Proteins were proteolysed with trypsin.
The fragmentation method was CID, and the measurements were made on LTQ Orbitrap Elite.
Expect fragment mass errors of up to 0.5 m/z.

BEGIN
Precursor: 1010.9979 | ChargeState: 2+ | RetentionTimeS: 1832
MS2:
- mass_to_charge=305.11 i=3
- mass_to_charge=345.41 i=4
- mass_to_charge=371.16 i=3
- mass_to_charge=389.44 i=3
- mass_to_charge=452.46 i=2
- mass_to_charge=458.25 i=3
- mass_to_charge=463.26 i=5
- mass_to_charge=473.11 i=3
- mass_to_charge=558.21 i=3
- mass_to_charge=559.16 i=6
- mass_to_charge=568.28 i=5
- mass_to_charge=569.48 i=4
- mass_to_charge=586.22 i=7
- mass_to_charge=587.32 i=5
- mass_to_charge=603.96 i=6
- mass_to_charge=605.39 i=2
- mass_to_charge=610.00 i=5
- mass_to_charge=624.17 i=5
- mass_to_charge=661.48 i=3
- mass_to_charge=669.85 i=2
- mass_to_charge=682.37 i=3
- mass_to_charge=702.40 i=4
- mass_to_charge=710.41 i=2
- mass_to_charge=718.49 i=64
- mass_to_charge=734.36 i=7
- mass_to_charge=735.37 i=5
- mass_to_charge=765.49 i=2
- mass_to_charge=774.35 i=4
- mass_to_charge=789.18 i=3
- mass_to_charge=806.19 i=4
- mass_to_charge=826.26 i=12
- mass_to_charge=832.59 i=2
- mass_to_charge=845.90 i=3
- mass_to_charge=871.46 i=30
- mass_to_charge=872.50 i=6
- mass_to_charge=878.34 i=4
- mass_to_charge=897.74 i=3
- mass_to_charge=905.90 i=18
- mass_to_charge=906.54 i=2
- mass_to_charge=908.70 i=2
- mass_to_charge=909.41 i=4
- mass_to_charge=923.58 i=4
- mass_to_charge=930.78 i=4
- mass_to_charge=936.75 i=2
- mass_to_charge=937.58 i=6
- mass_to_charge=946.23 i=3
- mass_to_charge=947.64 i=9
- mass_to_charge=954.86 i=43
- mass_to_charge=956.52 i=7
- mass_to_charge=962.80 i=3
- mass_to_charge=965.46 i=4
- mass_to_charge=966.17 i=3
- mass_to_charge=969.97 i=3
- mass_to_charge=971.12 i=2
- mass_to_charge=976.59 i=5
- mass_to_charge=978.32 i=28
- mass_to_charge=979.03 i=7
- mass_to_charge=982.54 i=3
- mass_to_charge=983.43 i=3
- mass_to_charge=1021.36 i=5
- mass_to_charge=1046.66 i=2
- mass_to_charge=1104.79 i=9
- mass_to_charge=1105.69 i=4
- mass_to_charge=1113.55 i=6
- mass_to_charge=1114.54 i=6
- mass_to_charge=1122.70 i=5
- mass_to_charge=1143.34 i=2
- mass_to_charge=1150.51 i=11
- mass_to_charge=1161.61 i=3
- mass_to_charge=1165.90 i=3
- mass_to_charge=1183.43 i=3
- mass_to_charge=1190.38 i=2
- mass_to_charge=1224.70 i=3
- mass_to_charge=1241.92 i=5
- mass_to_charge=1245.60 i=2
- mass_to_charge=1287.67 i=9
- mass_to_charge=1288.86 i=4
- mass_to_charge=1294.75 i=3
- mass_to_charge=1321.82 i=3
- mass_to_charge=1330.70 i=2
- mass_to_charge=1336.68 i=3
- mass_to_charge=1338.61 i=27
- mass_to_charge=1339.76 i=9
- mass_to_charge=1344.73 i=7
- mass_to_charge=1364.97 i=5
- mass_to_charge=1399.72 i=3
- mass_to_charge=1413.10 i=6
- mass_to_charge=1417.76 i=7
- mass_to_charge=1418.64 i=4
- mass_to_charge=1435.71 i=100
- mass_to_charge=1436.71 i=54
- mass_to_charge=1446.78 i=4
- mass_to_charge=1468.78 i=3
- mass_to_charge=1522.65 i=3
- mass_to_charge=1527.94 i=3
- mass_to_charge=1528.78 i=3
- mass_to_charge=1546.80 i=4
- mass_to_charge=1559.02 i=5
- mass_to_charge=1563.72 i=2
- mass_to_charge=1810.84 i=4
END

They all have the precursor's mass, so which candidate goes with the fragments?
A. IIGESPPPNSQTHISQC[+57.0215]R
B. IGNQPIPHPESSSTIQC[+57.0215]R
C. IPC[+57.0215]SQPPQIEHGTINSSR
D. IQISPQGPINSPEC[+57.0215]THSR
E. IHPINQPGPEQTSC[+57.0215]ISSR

Option: C; peptide: IPC[+57.0215]SQPPQIEHGTINSSR. The matched b and y ions number 7 for A, 6 for B, 24 for C, 3 for D and 4 for E.

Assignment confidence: 0.99
What each peak is: 463.26 = y4, 734.36 = y7, 871.46 = y8, 1113.55 = y10, 1338.61 = y12, 669.85 = y12 2+, 1435.71 = y13, 718.49 = y13 2+, 1563.72 = y14, 826.26 = y15 2+, 1810.84 = y16, 905.90 = y16 2+, 954.86 = y17 2+, 371.16 = b3, 458.25 = b4, 586.22 = b5, 1150.51 = b10, 1287.67 = b11, 1344.73 = b12, 982.54 = y9-H2O, 1546.80 = y14-NH3, 568.28 = b5-H2O, 872.50 = y8 M+1, 1114.54 = y10 M+1, 1288.86 = b11 M+1, 1339.76 = y12 M+1, 1436.71 = y13 M+1